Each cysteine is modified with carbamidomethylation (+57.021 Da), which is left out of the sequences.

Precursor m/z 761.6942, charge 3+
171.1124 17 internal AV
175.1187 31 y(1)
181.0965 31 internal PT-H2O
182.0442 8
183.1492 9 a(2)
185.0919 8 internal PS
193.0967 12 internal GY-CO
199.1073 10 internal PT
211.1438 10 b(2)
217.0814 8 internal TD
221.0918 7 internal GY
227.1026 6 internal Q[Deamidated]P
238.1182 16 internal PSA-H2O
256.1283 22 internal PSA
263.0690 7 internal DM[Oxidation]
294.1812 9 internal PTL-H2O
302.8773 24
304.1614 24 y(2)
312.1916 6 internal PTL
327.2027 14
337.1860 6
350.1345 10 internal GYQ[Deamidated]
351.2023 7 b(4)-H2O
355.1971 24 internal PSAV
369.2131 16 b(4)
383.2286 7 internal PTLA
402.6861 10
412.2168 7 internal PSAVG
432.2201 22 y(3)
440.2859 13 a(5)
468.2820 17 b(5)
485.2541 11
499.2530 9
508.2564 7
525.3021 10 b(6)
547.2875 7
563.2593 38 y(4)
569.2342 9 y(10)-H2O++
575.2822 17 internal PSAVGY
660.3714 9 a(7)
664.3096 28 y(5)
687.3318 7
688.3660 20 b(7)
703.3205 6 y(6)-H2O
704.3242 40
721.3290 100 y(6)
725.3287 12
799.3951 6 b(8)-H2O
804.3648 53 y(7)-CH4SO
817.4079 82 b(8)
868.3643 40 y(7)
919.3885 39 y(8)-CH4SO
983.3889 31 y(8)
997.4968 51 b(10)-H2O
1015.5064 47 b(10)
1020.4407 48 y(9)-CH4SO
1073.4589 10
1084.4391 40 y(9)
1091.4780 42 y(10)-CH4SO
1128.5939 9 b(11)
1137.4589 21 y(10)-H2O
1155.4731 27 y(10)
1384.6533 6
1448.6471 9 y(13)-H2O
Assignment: IPSAVGYQ[Deamidated]PTLATDM[Oxidation]GTMQER
Est. probability: 0.99
Also possible: n/a
Modifications: deamidation on Q8 and oxidation on M15
Calculated monoisotopic mass: 2282.0559 Da
Precursor error: +2.1 ppm
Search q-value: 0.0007
Protein match: ATP synthase F(1) complex catalytic subunit beta, mitochondrial (Atp5f1b, P56480)
Residues: 325-345
Taxon: Mus musculus

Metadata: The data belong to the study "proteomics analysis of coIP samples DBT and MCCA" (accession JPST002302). The biological material was derived from Mus musculus. Conditions of this sample: genotype: wild type; treatment: IgG control pull-down. The proteins were cleaved with trypsin. Data were collected with HCD fragmentation on Q Exactive.